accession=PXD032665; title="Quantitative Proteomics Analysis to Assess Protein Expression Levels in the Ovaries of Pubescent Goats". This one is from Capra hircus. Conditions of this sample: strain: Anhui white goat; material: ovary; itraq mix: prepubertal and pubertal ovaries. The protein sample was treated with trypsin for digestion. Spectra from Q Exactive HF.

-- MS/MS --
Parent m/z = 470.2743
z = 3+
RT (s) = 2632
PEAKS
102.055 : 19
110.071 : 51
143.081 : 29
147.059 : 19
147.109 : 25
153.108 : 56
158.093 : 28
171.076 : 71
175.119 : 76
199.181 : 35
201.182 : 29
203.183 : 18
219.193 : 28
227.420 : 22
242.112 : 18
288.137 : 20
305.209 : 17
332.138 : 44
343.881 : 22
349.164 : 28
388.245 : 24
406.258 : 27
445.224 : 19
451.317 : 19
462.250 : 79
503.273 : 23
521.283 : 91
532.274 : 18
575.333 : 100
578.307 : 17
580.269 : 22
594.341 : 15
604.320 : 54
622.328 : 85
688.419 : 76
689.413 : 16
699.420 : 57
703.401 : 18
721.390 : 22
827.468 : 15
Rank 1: (itraq8)-TDTVLILC(pam)R
Reliability: 0.90
Competing matches: none
PTMs: an iTRAQ 8-plex tag on the N-terminus and propionamide on C8
Calculated monoisotopic mass: 1407.8062 Da
From protein: Calcyclin-binding protein (CACYBP, A0A452FJL5)
Residues: 149-157
Species: Capra hircus
Precursor neutral mass: 1407.801 Da
Labelled peaks: 158.093 [y1-NH3], 175.119 [y1], 288.137 [internal LC(pam)], 332.138 [y2-NH3], 349.164 [y2], 406.258 [b1], 445.224 [y3-NH3], 462.250 [y3], 503.273 [b2-H2O], 521.283 [b2], 575.333 [y4], 594.341 [a3], 604.320 [b3-H2O], 622.328 [b3], 688.419 [y5], 703.401 [b4-H2O], 721.390 [b4]